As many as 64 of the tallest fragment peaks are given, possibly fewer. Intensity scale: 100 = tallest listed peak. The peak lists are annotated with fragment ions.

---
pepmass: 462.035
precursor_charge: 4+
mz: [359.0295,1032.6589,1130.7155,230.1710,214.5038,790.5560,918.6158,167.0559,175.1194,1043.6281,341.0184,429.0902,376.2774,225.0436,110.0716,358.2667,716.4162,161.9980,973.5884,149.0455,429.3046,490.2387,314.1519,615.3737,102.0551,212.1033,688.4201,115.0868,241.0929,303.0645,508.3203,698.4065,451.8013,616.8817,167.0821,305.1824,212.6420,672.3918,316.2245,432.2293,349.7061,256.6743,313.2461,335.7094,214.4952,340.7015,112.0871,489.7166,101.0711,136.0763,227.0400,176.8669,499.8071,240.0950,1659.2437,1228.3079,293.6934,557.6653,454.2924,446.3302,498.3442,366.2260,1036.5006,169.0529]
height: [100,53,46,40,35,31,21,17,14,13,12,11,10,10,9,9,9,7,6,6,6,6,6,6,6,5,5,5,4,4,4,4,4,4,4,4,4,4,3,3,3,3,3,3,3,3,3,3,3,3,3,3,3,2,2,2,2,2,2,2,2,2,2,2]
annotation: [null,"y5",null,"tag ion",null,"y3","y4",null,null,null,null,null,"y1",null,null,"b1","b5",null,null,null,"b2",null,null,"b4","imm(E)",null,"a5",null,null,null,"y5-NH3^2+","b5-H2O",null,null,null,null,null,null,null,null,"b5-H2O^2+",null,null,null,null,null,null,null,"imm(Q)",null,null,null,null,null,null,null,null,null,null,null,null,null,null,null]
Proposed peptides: {"[TMT6plex]-KAEGTPNQGK[TMT6plex]K[TMT6plex]": "60%", "K[TMT6plex]AEGTPNQGK[TMT6plex]K[TMT6plex]": "35%"}
Localization is not certain.
Taxon: Homo sapiens
Observed mass: 1844.111 Da

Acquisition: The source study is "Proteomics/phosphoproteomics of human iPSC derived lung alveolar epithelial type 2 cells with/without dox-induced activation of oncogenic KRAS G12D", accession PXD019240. Sampled organism(s): Homo sapiens. The sample: strain: iPSC line with NKX2-1 GFP and SFTPC tdTomato reporters; material: iPSC-derived alveolar epithelial type 2 cells; genotype: doxycycline-inducible KRAS G12D in AAVS1; extract: whole proteome; tmt mix: doxycycline vs vehicle. Peptides were generated by digestion with trypsin. The spectra were recorded on Q Exactive HF-X. Charge deconvolution was applied to those fragments whose charge was readable.